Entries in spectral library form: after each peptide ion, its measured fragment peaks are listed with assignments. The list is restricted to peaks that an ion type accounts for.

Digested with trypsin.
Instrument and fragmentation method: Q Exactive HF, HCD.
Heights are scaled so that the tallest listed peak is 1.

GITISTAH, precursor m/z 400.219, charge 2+
(156.077,1.00) [y1]
(171.113,0.34) [b2]
(227.114,0.31) [y2]
(244.166,0.07) [a3]
(254.150,0.11) [b3-H2O]
(272.161,0.15) [b3]
(302.170,0.05) [int TIS]
(306.161,0.06) [y6-H2O++]
(328.161,0.11) [y3]
(391.215,0.06) [parent-H2O++]
(415.193,0.85) [y4]
(528.280,0.23) [y5]
(629.325,0.55) [y6]
P(correct): 99%